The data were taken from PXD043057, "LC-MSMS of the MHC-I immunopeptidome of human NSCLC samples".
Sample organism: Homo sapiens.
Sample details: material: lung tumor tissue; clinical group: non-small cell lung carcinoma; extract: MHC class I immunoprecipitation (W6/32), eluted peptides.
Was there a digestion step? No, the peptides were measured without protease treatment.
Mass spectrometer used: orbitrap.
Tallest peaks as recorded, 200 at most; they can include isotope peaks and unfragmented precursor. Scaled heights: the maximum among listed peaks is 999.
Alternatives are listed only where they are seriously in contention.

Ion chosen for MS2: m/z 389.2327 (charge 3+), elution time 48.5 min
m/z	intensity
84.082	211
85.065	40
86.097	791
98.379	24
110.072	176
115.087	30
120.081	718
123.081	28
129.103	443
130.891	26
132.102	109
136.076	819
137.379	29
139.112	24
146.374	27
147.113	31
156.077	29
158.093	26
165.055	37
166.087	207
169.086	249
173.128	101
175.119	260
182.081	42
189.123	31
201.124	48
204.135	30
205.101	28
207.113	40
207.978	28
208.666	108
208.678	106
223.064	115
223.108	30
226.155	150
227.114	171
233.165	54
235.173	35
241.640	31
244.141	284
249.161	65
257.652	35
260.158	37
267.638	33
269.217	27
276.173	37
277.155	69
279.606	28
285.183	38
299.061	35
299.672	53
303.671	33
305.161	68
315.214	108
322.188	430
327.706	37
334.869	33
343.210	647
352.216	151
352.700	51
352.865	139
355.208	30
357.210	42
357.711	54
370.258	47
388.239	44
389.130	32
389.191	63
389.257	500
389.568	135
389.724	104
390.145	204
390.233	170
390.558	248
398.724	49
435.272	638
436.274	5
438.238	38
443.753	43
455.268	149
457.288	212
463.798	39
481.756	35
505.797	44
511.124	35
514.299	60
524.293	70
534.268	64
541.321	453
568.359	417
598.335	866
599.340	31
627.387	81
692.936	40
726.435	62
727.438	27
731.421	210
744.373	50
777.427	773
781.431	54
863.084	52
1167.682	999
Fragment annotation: y1 +R (175.119), y2 +F (322.188), y3 +I (435.272), y4 +Y (598.335), y4^2+ (299.672), y5 +K (726.435), b2 +SR (244.141), b3 +V (343.210), b5 +PK (568.359), b6 +Y (731.421), y1-NH3 (158.093), y2-NH3 (305.161), y5-NH3^2+ (355.208), b2-NH3 (227.114), b6-H2O^2+ (357.210), a3 (315.214), int(PK) (226.155), int(YI-CO) (249.161), int(YI) (277.155), imm(K-NH3) (84.082), imm(L/I) (86.097), imm(F) (120.081), imm(Y) (136.076), y3 isotope (436.274), y4 isotope (599.340), y5 isotope (727.438)
Likeliest peptide: SRVPKYIFR
Posterior probability: 0.99
Modified residues: none | Chemical formula: C55H88N16O12 | Theoretical neutral mass: 1164.6768 Da | Error: -0.4 ppm | Order not shown by the fragments: S1-R2